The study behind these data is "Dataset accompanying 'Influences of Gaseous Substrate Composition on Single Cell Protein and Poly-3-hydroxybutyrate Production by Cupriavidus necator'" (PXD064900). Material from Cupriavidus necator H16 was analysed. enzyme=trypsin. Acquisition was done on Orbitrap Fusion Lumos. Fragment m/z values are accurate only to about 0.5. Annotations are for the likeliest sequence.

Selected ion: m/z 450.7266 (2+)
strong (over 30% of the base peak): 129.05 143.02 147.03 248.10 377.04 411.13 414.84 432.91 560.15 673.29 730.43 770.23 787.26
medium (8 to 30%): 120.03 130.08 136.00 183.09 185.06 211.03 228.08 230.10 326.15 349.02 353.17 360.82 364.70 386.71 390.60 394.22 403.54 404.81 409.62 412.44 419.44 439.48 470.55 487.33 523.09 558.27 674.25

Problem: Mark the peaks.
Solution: 147.03 = y1; 248.10 = y2; 411.13 = y3; 558.27 = y4; 673.29 = y5; 787.26 = y6; 228.08 = b2; 129.05 = y1-H2O; 230.10 = y2-H2O; 211.03 = b2-NH3; 326.15 = b3-NH3; 394.22 = y6^2 or y3-NH3; 120.03 = immonium F; 136.00 = immonium Y; 674.25 = y5 M+1

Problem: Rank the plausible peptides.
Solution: INDFYTK (high)

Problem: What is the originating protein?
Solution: ABC transporter substrate-binding protein (H16_A3660, Q0K5K4), residues 340 to 346.

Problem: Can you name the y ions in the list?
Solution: y1, y2, y3, y4, y5 and y6.

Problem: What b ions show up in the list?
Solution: b2.

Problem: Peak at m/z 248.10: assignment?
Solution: At m/z 248.10: y2, corresponding to the last 2 residues (TK), charge 1+.